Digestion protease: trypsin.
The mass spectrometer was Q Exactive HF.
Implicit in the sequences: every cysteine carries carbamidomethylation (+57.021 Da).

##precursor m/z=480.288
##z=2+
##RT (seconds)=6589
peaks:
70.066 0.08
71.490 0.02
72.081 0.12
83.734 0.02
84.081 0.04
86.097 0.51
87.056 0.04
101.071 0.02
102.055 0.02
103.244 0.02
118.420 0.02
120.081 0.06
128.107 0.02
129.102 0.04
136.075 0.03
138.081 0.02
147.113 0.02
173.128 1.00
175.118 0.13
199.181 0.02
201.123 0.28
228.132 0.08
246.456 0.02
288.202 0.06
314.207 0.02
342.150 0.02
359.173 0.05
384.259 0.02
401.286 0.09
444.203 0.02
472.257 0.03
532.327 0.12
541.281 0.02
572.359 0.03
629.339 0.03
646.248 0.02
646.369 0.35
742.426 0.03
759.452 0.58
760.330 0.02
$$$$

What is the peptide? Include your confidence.
SILNMLIR - 99%

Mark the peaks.
173.13 (a2), 759.45 (y6), 86.10 (Imm-L/I), 646.37 (y5), 201.12 (b2), 175.12 (y1), 532.33 (y4), 401.29 (y3), 228.13 (internal LN), 288.20 (y2), 359.17 (internal LNM), 87.06 (Imm-N), 472.26 (internal ILNM), 629.34 (y5-NH3), 742.43 (y6-NH3), 314.21 (b3), 541.28 (b5-H2O), 384.26 (y3-NH3)

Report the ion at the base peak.
For m/z 173.128, the assignment is a2: the first 2 residues (SI), charge 1+, minus CO.